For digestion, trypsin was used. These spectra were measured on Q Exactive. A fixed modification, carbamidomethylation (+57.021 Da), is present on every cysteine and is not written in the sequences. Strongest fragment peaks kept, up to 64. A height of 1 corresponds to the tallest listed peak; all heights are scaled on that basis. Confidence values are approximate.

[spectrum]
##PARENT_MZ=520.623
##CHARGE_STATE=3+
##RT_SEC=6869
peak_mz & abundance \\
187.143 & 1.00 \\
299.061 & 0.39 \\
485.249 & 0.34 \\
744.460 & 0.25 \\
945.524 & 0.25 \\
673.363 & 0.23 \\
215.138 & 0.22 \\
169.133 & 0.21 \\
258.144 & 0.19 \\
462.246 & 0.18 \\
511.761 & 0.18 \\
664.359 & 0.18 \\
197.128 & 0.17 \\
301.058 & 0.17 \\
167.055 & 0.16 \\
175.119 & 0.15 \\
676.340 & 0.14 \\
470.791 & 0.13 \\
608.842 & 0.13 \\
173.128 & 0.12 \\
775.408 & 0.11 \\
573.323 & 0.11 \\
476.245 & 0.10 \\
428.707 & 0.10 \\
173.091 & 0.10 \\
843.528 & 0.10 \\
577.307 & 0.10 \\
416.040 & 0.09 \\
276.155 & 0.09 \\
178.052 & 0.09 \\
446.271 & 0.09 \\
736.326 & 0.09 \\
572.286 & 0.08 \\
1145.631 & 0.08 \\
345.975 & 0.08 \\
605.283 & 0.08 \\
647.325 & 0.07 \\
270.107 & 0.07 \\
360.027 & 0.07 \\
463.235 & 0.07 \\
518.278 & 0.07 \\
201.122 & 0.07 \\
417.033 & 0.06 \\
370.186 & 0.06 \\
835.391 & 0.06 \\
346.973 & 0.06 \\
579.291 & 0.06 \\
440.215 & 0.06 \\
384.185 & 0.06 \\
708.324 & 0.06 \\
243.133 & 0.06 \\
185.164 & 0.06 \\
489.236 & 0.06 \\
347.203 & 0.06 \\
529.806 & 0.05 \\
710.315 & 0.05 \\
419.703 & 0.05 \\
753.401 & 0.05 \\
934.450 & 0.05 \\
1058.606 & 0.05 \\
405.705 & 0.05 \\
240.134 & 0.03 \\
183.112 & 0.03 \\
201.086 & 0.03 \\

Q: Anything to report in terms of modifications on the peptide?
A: No, none to report.

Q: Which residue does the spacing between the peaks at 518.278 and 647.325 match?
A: A gap of 129.047 fits glutamate (E), residue mass 129.043.

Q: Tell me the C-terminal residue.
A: Lysine, written K.

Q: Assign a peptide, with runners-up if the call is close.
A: TLEASLGLKEIEEK
Conf.: 0.99

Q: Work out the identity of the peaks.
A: 187.143 (a2), 197.128 (b2-H2O), 215.138 (b2), 258.144 (y2-H2O), 276.155 (y2), 518.278 (y4), 529.806 (y9++), 573.323 (y10++), 608.842 (y11++), 647.325 (y5), 664.359 (y12-H2O++), 673.363 (y12++), 775.408 (y6), 945.524 (y8), 1058.606 (y9), 1145.631 (y10)